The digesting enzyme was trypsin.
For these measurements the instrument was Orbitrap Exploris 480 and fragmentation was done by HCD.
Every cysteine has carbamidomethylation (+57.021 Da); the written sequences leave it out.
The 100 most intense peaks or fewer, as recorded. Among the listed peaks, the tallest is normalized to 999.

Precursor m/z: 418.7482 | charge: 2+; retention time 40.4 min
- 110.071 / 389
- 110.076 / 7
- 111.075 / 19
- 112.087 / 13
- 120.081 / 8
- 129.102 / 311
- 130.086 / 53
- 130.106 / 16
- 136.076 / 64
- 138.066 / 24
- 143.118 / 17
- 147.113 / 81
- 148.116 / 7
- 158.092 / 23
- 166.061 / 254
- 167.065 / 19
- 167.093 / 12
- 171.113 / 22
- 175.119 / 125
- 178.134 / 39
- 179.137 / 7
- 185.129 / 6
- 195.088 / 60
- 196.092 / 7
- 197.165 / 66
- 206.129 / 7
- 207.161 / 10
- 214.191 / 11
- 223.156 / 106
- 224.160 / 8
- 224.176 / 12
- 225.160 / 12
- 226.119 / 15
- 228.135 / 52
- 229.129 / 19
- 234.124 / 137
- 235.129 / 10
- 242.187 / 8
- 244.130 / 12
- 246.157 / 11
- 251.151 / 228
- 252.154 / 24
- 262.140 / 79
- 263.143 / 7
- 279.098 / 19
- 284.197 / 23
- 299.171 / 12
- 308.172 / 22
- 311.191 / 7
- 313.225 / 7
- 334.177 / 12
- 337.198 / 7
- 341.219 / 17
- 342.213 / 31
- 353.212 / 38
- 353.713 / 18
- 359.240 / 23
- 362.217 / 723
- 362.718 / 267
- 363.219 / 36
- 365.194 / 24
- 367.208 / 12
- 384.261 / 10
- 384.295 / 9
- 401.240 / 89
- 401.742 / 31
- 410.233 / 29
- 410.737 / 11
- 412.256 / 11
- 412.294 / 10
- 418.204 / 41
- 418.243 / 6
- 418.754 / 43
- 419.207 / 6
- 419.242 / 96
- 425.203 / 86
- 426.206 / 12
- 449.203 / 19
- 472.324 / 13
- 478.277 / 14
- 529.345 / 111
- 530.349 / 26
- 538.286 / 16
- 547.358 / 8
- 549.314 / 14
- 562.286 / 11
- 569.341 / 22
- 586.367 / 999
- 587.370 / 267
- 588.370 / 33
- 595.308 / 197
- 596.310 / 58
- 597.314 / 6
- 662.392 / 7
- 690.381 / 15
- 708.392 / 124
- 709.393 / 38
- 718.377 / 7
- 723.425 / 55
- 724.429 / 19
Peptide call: KIGLYDK
Confidence: 99%
Formula: C39H65N9O11
Mass error: +1.8 ppm
Matched intensity: 20%
Bonds covered: 6 of 6
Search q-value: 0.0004
Neutral mass: 835.482 Da
Residues whose order the peaks leave open: none
Marked peaks: 147.113 -> y1+ | 262.140 -> y2+ | 425.203 -> y3+ | 538.286 -> y4+ | 595.308 -> y5+ | 708.392 -> y6+ | 242.187 -> b2+ | 412.294 -> b4+ | 690.381 -> b6+ | 129.102 -> y1-H2O+ | 130.086 -> y1-NH3+ | 244.130 -> y2-H2O+ | 224.176 -> b2-H2O+ | 225.160 -> b2-NH3+ | 214.191 -> a2+ | 384.295 -> a4+ | 410.233 -> precursor-NH3++ | 136.076 -> Imm-Y | 130.106 -> y1-H2O+ isotope | 148.116 -> y1+ isotope | 263.143 -> y2+ isotope | 410.737 -> precursor-NH3++ isotope | 426.206 -> y3+ isotope | 596.310 -> y5+ isotope | 597.314 -> y5+ 2nd isotope | 709.393 -> y6+ isotope
Likely interfering peptide: IHGGILAR (2+, m/z 418.76): 175.119 -> y1+ | 246.157 -> y2+ | 251.151 -> b2+ | 308.172 -> b3+ | 359.240 -> y3+ | 365.194 -> b4+ | 472.324 -> y4+ | 478.277 -> b5+ | 529.345 -> y5+ | 586.367 -> y6+ | 723.425 -> y7+